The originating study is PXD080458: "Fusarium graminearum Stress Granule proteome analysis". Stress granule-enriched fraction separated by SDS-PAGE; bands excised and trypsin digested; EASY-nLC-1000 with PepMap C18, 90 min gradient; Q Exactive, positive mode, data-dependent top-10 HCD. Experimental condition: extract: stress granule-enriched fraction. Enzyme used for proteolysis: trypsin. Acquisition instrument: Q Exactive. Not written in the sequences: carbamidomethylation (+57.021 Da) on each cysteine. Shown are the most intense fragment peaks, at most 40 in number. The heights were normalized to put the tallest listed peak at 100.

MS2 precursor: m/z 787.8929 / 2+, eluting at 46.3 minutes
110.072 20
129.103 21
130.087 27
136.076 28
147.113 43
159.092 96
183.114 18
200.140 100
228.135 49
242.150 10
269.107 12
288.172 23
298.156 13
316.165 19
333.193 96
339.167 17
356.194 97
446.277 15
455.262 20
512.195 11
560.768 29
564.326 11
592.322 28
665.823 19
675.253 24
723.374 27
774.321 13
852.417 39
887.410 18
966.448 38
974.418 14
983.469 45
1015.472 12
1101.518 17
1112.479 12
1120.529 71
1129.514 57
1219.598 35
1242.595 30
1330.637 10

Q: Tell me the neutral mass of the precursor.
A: M = (m/z − 1.00728) × 2 = 1573.771 Da.

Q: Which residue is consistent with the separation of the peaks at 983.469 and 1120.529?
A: Peak-to-peak difference 137.060; matches histidine (H), residue mass 137.059.

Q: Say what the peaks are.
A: 110.072 Imm-H, 129.103 y1-H2O, 130.087 y1-NH3, 136.076 Imm-Y, 147.113 y1, 159.092 Imm-W, 200.140 a2, 228.135 b2, 242.150 internal LQ, 269.107 internal HM, 316.165 y2-NH3, 333.193 y2, 339.167 b3-NH3, 356.194 b3, 446.277 y3, 455.262 b4, 512.195 internal HMEN, 560.768 y8^2, 564.326 a5, 592.322 b5, 665.823 y10-NH3^2, 966.448 b8, 983.469 y7, 1101.518 a9, 1112.479 b9-NH3, 1120.529 y8, 1129.514 b9, 1219.598 y9, 1242.595 b10, 1330.637 y10-NH3

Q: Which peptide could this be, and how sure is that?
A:
- NLQVHMENYLWK, probability 99%

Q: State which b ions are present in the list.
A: b2, b3, b4, b5, b8, b9 and b10.

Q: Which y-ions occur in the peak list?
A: y1, y2, y3, y7, y8 and y9.

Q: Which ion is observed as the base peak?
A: The annotation at m/z 200.140 is a2, which stands for the first 2 residues (NL), charge 1+, minus CO.

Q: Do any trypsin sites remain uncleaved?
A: It has none.